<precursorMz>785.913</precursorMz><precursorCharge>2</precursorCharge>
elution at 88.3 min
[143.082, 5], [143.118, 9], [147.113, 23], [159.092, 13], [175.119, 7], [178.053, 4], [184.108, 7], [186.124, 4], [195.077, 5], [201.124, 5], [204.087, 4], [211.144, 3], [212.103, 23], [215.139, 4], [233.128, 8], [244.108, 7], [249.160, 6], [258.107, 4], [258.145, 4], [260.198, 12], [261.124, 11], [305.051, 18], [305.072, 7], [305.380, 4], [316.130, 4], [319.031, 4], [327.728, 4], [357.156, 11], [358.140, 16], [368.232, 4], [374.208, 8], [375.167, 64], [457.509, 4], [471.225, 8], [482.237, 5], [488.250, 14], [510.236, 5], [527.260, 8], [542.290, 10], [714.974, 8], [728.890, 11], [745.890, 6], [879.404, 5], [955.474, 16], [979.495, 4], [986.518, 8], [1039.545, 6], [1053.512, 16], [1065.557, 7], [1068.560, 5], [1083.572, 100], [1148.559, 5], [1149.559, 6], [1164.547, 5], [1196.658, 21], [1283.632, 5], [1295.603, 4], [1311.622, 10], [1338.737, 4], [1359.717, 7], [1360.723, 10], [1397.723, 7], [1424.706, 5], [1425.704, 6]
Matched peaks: 147.113 y1 +K, 260.198 y2 +L, 986.518 y8, 1083.572 y9 +P, 542.290 y9 2+, 1196.658 y10 +L, 1359.717 y11 +Y, 728.890 y12 2+ +P, 212.103 b2 +NP, 375.167 b3 +Y, 488.250 b4 +L, 1148.559 b10, 1311.622 b11 +Y, 1424.706 b12 +L, 1065.557 y9-H2O, 195.077 b2-NH3, 357.156 b3-H2O, 358.140 b3-NH3, 471.225 b4-NH3, 184.108 a2, 1283.632 a11, 211.144 int(LP), 215.139 int(TI), 233.128 int(PY-CO), 261.124 int(PY), 374.208 int(PYL), 1149.559 b10 13C, 1360.723 y11 13C, 1425.704 b12 13C
Putative IDs:
- NPYLPPETITYLK with a sodium ion in place of a proton (+21.982 Da); the site is not settled (0.90)
Observed mass: 1569.811 Da

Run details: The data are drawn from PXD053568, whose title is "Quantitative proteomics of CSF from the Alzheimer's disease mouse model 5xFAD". Taxonomy: Mus musculus. Sample conditions: material: cerebrospinal fluid. Proteolytic enzyme: trypsin. How were the spectra acquired? On Q Exactive HF, using HCD.